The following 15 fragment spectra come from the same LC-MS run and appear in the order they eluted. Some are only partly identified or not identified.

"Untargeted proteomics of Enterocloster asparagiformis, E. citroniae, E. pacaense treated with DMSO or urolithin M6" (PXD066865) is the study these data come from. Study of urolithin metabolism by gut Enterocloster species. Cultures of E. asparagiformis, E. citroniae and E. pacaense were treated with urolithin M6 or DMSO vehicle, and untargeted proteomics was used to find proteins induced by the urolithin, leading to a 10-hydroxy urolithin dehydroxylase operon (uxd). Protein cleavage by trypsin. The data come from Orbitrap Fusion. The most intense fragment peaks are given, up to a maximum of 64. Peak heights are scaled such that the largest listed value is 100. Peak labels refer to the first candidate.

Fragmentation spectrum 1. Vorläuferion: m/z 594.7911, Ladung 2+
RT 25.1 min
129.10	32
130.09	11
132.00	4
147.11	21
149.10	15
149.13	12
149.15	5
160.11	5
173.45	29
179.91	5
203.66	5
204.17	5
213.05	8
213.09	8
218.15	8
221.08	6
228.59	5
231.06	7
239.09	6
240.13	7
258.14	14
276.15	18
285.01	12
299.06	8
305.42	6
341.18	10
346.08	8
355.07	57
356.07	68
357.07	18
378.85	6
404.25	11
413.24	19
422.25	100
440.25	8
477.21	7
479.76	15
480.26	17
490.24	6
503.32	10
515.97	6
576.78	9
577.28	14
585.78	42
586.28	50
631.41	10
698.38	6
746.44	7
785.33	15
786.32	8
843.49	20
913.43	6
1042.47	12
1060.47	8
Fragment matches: 147.11 y1+ | 276.15 y2+ | 404.25 y3+ | 503.32 y4+ | 631.41 y5+ | 746.44 y6+ | 843.49 y7+ | 422.25 y7++ | 479.76 y8++ | 231.06 b2+ | 346.08 b3+ | 785.33 b7+ | 913.43 b8+ | 1042.47 b9+ | 129.10 y1-H2O+ | 130.09 y1-NH3+ | 258.14 y2-H2O+ | 413.24 y7-H2O++ | 213.05 b2-H2O+ | 585.78 parent-H2O++ | 586.28 parent-NH3++ | 213.09 int(DP) | 341.18 int(PDK) | 440.25 int(PDKV)
Shortlist: {"S(+27.99)DDPDKVKEK": "45%", "(+27.99)-SDDPDKVKEK": "40%"}
Localization is not certain.

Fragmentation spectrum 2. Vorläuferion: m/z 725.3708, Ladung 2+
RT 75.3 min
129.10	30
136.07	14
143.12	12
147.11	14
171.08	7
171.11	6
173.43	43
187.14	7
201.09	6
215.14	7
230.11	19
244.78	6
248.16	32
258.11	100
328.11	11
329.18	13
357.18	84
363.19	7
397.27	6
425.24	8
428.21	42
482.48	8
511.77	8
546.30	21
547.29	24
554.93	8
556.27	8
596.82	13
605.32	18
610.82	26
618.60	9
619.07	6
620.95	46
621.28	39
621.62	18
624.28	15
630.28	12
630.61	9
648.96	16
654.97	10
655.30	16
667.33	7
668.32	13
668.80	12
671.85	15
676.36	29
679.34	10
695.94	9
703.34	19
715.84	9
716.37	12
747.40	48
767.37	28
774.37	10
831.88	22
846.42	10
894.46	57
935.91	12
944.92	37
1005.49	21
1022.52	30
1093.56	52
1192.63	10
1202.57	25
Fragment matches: 147.11 y1+ | 248.16 y2+ | 363.19 y3+ | 605.32 y6+ | 676.36 y7+ | 747.40 y8+ | 894.46 y9+ | 1022.52 y10+ | 511.77 y10++ | 1093.56 y11+ | 547.29 y11++ | 1192.63 y12+ | 596.82 y12++ | 258.11 b3+ | 357.18 b4+ | 428.21 b5+ | 556.27 b6+ | 703.34 b7+ | 774.37 b8+ | 1202.57 b13+ | 129.10 y1-H2O+ | 1005.49 y10-NH3+ | 230.11 a3+ | 329.18 a4+ | 143.12 int(AV-CO) | 171.11 int(AV)
Shortlist: {"(+27.99)-TGAVAQFAAGGKDTK": "85%"}
Error: +0.8 ppm
Share of listed intensity explained: 56%
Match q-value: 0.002

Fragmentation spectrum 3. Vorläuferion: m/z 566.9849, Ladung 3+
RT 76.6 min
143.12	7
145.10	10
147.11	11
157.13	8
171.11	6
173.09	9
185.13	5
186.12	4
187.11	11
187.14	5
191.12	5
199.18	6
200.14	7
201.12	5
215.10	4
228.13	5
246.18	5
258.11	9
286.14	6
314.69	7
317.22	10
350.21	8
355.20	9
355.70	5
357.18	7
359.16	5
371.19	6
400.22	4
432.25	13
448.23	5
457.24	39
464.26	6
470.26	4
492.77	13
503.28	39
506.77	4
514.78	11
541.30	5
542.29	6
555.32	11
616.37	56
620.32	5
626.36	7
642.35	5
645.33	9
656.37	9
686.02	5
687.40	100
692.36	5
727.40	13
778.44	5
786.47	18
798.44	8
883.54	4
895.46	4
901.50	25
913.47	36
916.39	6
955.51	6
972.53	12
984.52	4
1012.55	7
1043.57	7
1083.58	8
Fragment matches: 147.11 y1+ | 246.18 y2+ | 317.22 y3+ | 432.25 y4+ | 503.28 y5+ | 616.37 y6+ | 687.40 y7+ | 786.47 y8+ | 901.50 y9+ | 972.53 y10+ | 1043.57 y11+ | 555.32 b5+ | 656.37 b6+ | 727.40 b7+ | 798.44 b8+ | 913.47 b9+ | 457.24 b9++ | 1012.55 b10+ | 506.77 b10++ | 1083.58 b11+ | 542.29 b11++ | 955.51 y10-NH3+ | 355.20 b7-H2O++ | 355.70 b7-NH3++ | 895.46 b9-H2O+ | 448.23 b9-H2O++ | 143.12 int(VA-CO) | 145.10 int(TA-CO) | 157.13 int(AI-CO) | 171.11 int(VA) | 173.09 int(TA) | 185.13 int(AI) | 187.11 int(DV-CO) | 201.12 int(VT) | 215.10 int(DV) | 258.11 int(AAD) | 286.14 int(ADV) | 357.18 int(AADV) | 359.16 int(TAAD) | 371.19 int(AIAD)
Shortlist: {"KK(+27.99)GNVTAADVAIADAVK": "45%", "(+27.99)-KKGNVTAADVAIADAVK": "30%", "K(+27.99)KGNVTAADVAIADAVK": "10%"}
Localization is not certain.

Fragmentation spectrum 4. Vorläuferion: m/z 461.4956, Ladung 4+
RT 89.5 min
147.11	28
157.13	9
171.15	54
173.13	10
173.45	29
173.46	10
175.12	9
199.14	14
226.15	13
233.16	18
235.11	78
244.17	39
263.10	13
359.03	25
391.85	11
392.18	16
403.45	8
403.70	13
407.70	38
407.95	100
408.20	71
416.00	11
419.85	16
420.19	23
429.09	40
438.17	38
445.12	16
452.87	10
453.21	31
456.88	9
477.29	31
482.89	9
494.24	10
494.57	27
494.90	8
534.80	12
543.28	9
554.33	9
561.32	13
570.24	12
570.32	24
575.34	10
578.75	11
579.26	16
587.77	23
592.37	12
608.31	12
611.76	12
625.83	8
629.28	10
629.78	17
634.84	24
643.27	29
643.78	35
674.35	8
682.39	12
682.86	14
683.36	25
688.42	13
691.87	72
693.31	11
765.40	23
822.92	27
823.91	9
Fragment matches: 147.11 y1+ | 575.34 y5+ | 688.42 y6+ | 477.29 y8++ | 534.80 y9++ | 570.32 y10++ | 634.84 y11++ | 691.87 y12++ | 765.40 y13++ | 822.92 y14++ | 199.14 b2+ | 561.32 y10-H2O++ | 625.83 y11-H2O++ | 682.86 y12-H2O++ | 683.36 y12-NH3++ | 171.15 a2+
Shortlist: {"VVDFNEADHKIS(+27.99)LSIK": "45%", "VVDFNEADHKISLS(+27.99)IK": "40%"}
Localization is not certain.

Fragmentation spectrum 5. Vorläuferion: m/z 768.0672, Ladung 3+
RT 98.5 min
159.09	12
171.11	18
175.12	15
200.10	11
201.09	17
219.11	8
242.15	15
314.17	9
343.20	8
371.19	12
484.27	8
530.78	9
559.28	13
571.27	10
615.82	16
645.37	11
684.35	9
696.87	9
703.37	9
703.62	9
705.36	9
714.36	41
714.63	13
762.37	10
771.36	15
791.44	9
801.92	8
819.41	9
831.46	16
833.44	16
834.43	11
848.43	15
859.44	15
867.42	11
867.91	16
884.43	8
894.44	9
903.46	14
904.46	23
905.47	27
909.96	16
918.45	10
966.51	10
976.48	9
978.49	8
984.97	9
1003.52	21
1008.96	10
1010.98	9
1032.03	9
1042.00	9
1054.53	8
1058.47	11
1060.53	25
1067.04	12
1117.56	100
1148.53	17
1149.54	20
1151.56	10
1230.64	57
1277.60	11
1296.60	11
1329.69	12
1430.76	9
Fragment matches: 175.12 y1+ | 645.37 y5+ | 831.46 y7+ | 1003.52 y9+ | 1060.53 y10+ | 530.78 y10++ | 1117.56 y11+ | 559.28 y11++ | 1230.64 y12+ | 615.82 y12++ | 1329.69 y13+ | 1430.76 y14+ | 801.92 y16++ | 859.44 y17++ | 909.96 y18++ | 966.51 y19++ | 171.11 b2+ | 242.15 b3+ | 371.19 b4+ | 484.27 b5+ | 1054.53 b11-H2O+ | 343.20 a4+ | 201.09 int(AE) | 314.17 int(AEL)
Shortlist: {"AVAELTDATTVIGGGDSVNAVK(+58.01)R": "70%"}

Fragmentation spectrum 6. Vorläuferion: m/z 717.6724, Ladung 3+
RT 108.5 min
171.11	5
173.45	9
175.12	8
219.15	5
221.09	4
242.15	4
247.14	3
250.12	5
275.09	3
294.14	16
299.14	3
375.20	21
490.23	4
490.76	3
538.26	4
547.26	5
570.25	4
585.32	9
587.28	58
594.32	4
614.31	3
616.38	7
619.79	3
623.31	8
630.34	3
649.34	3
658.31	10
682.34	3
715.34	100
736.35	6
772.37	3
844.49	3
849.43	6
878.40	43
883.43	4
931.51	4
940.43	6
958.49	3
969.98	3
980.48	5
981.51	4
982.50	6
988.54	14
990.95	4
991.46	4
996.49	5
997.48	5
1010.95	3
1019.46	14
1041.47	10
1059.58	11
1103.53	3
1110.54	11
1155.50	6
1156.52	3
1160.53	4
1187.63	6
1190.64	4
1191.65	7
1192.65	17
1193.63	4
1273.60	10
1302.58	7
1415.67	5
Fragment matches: 175.12 y1+ | 375.20 y3+ | 490.23 y4+ | 587.28 y5+ | 294.14 y5++ | 658.31 y6+ | 715.34 y7+ | 878.40 y8+ | 1041.47 y9+ | 1155.50 y10+ | 1302.58 y11+ | 1415.67 y12+ | 940.43 y15++ | 990.95 y16++ | 1019.46 y17++ | 171.11 b2+ | 736.35 b6+ | 849.43 b7+ | 996.49 b8+ | 1110.54 b9+ | 1273.60 b10+ | 570.25 y5-NH3+ | 1010.95 y17-NH3++ | 547.26 b9-NH3++ | 221.09 int(YG)
Shortlist: {"IGTDYK(+58.01)LFNYYGAPDAER": "65%"}

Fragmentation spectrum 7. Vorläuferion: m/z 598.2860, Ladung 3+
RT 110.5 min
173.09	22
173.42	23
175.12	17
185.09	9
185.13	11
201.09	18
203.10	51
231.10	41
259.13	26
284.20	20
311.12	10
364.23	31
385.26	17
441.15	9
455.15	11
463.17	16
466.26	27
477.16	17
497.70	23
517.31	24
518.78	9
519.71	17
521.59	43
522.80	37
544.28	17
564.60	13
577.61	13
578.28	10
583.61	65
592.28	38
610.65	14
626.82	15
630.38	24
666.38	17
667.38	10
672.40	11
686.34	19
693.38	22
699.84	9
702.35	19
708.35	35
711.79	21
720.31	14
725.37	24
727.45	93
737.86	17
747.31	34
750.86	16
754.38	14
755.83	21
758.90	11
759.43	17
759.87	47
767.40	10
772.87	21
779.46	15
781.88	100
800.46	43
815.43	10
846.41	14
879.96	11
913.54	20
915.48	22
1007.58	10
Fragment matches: 175.12 y1+ | 517.31 y4+ | 727.45 y6+ | 364.23 y6++ | 626.82 y11++ | 708.35 y12++ | 781.88 y13++ | 521.59 y13+++ | 846.41 y14++ | 564.60 y14+++ | 231.10 b2+ | 772.87 y13-H2O++ | 203.10 a2+ | 592.28 parent-H2O+++
Shortlist: {"TEFYSEGTIPLQTLR, carrying a calcium ion in place of two protons (+37.947 Da) at an undetermined site": "90%"}

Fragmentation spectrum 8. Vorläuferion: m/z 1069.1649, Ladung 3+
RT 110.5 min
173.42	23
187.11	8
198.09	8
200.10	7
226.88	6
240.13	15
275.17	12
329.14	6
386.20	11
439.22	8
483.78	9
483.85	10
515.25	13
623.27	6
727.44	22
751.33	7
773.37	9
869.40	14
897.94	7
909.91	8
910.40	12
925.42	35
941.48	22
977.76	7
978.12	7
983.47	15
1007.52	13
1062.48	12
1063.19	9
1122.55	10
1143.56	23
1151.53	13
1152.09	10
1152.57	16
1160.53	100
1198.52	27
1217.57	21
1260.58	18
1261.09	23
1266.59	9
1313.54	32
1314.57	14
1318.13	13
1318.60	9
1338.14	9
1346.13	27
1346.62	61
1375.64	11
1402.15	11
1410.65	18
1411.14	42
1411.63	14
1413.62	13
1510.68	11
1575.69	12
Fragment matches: 439.22 y3+ | 925.42 y9+ | 1198.52 y12+ | 1313.54 y13+ | 1575.69 y15+ | 909.91 y17++ | 1062.48 y20++ | 1160.53 y22++ | 1260.58 y24++ | 1346.13 y26++ | 1410.65 y27++ | 187.11 b2+ | 386.20 b4+ | 515.25 b5+ | 983.47 b10+ | 1151.53 y22-H2O++ | 1402.15 y27-NH3++ | 240.13 b3-H2O+ | 869.40 b9-NH3+ | 1152.57 b12-NH3+ | 1375.64 b28-NH3++ | 200.10 int(AQ) | 329.14 int(AQE) | 910.40 y17++ M+1 | 1346.62 y26++ M+1 | 1411.14 y27++ M+1
Shortlist: {"VSAQEGNSLPVSAFKDYVDGS(+27.99)TPSGSSAYEK": "30%", "VSAQEGNSLPVSAFKDYVDGST(+27.99)PSGSSAYEK": "10%"}
Localization is not certain.

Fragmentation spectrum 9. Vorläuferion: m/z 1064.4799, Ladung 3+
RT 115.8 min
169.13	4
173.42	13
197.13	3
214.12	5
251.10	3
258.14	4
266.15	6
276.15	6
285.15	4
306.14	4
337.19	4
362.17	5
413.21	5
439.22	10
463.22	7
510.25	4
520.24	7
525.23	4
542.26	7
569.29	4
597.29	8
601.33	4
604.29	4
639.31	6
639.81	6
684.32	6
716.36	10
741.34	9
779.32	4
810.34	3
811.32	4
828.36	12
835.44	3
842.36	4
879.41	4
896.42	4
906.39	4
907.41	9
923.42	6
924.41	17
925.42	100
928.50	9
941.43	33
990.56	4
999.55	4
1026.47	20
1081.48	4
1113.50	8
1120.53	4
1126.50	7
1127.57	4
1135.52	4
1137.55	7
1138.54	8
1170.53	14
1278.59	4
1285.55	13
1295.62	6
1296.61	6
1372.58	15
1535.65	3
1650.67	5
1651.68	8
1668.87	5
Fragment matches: 276.15 y2+ | 439.22 y3+ | 510.25 y4+ | 597.29 y5+ | 684.32 y6+ | 741.34 y7+ | 925.42 y9+ | 463.22 y9++ | 1026.47 y10+ | 1113.50 y11+ | 1170.53 y12+ | 1285.55 y13+ | 1372.58 y14+ | 1535.65 y15+ | 1650.67 y16+ | 214.12 b2+ | 285.15 b3+ | 413.21 b4+ | 542.26 b5+ | 941.43 b9+ | 1137.55 b11+ | 1295.62 b13+ | 258.14 y2-H2O+ | 362.17 y7-H2O++ | 907.41 y9-H2O+ | 525.23 b5-NH3+ | 810.34 b8-H2O+ | 811.32 b8-NH3+ | 923.42 b9-H2O+ | 924.41 b9-NH3+ | 1120.53 b11-NH3+ | 1278.59 b13-NH3+ | 169.13 int(PV-CO) | 197.13 int(PV) | 251.10 int(YS) | 306.14 int(SAF) | 601.33 int(PVSAFV) | 1651.68 y16+ M+1
Shortlist: {"VNAQEGN(+0.98)NLPVSAFVDYSDGSTPSGSSAYEK": "60%", "VNAQEGNN(+0.98)LPVSAFVDYSDGSTPSGSSAYEK": "35%"}
Localization is not certain.

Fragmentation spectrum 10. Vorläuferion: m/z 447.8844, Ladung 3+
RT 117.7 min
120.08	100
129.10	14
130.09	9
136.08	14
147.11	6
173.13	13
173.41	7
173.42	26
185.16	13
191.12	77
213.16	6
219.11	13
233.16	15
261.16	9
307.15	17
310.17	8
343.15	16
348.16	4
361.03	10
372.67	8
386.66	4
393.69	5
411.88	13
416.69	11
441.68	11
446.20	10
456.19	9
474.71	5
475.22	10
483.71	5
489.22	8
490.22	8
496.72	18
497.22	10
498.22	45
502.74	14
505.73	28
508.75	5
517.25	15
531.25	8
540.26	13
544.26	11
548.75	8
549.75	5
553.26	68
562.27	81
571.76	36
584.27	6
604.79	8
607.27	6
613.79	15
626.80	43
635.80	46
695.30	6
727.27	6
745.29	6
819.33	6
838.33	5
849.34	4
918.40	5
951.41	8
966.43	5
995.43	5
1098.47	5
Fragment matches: none made
Shortlist: unassigned

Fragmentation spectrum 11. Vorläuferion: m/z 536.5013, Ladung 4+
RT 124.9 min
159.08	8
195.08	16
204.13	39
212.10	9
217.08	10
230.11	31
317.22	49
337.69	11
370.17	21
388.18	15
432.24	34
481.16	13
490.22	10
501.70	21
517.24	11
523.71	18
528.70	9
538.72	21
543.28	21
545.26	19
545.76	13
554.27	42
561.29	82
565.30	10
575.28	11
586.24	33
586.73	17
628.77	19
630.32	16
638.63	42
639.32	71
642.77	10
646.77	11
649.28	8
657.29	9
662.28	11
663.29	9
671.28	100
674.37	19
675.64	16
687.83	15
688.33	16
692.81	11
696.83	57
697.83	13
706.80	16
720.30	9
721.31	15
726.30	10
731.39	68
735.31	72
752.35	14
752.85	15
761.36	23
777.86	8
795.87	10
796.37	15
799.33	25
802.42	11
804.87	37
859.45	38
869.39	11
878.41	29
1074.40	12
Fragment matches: 204.13 y2+ | 317.22 y3+ | 432.24 y4+ | 561.29 y5+ | 674.37 y6+ | 337.69 y6++ | 731.39 y7+ | 802.42 y8+ | 859.45 y9+ | 696.83 y14++ | 761.36 y15++ | 804.87 y16++ | 878.41 y17++ | 230.11 b2+ | 388.18 b4+ | 1074.40 b10+ | 543.28 y5-H2O+ | 687.83 y14-H2O++ | 688.33 y14-NH3++ | 752.35 y15-H2O++ | 795.87 y16-H2O++ | 869.39 y17-H2O++ | 212.10 b2-H2O+ | 370.17 b4-H2O+ | 517.24 b5-H2O+ | 159.08 int(SA) | 217.08 int(SE) | 752.85 y15-H2O++ M+1 | 796.37 y16-H2O++ M+1
Shortlist: {"TQSAFSEDGLPIGAGLEDLGK with a calcium ion in place of two protons (+37.947 Da); the site is not settled": "90%"}

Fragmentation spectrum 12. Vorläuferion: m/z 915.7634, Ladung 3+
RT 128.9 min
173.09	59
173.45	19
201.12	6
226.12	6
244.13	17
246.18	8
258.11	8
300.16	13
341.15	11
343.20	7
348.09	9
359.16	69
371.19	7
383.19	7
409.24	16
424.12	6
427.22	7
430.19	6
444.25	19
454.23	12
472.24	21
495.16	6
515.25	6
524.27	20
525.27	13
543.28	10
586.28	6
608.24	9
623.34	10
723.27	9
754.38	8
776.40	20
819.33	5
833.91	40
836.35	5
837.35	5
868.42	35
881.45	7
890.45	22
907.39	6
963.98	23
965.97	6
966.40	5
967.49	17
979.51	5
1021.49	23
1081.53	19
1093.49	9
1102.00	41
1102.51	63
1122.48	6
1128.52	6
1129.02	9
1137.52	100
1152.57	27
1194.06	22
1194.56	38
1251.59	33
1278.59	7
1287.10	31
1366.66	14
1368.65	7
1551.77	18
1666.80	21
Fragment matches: 246.18 y2+ | 409.24 y3+ | 524.27 y4+ | 623.34 y5+ | 754.38 y6+ | 868.42 y7+ | 967.49 y8+ | 1081.53 y9+ | 1152.57 y10+ | 1366.66 y12+ | 1551.77 y14+ | 776.40 y14++ | 1666.80 y15+ | 833.91 y15++ | 890.45 y16++ | 963.98 y17++ | 1021.49 y18++ | 1102.00 y19++ | 1137.52 y20++ | 1194.06 y21++ | 1251.59 y22++ | 1287.10 y23++ | 173.09 b2+ | 244.13 b3+ | 359.16 b4+ | 472.24 b5+ | 543.28 b6+ | 881.45 y16-H2O++ | 1093.49 y19-NH3++ | 1128.52 y20-H2O++ | 1129.02 y20-NH3++ | 1278.59 y23-NH3++ | 226.12 b3-H2O+ | 341.15 b4-H2O+ | 454.23 b5-H2O+ | 525.27 b6-H2O+ | 1102.51 b21-H2O++ | 444.25 a5+ | 258.11 int(AAD) | 300.16 int(ADI) | 343.20 int(KDV) | 348.09 int(AC[+58.0055]D) | 371.19 int(AADI) | 424.12 int(C[+58.0055]DF) | 495.16 int(AC[+58.0055]DF) | 1194.56 y21++ M+1
Shortlist: {"TAADIAC[+58.0055]DFLN[+0.9840]GKDVANVNMVDYVK": "90%"}

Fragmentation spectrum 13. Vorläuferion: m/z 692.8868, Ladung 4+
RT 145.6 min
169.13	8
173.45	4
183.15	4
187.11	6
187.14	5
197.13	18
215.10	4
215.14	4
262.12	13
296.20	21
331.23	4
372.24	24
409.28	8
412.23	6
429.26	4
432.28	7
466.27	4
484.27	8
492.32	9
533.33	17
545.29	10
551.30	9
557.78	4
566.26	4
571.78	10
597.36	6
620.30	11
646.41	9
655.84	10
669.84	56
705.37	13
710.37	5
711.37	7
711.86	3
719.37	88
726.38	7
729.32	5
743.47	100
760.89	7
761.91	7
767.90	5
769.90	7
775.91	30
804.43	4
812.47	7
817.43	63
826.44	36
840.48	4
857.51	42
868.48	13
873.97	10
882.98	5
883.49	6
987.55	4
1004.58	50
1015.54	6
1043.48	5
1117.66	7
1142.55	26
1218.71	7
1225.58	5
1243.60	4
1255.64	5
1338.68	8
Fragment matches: none made
Shortlist: no peptide assigned

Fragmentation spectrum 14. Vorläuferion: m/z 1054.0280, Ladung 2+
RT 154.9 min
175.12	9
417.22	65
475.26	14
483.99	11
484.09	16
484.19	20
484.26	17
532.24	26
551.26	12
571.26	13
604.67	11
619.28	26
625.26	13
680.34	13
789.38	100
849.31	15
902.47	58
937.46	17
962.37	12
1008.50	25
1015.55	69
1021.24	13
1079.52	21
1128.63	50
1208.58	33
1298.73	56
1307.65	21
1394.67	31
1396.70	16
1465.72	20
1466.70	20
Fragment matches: 175.12 y1+ | 417.22 y4+ | 532.24 y5+ | 619.28 y6+ | 789.38 y8+ | 902.47 y9+ | 1015.55 y10+ | 1128.63 y11+ | 1298.73 y13+ | 849.31 b8-NH3+
Shortlist: {"MYDDNGLGLILLGLSN(+0.98)GGQR": "90%"}
Error: -0.1 ppm
Share of listed intensity explained: 56%
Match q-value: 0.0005

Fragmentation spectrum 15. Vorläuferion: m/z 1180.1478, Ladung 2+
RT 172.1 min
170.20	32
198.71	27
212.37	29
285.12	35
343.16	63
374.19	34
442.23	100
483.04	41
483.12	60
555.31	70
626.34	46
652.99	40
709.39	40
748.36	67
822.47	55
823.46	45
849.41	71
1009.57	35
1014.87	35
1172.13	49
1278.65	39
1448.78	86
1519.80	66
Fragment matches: 748.36 y6+ | 849.41 y7+ | 1278.65 y11+ | 1448.78 y13+ | 1519.80 y14+ | 343.16 b3+ | 442.23 b4+ | 555.31 b5+ | 626.34 b6+ | 709.39 b7-H2O+ | 822.47 b8-H2O+ | 823.46 b8-NH3+
Shortlist: {"(+27.99)-TNVVLATLAGLTSLKTPEEFAR": "40%"}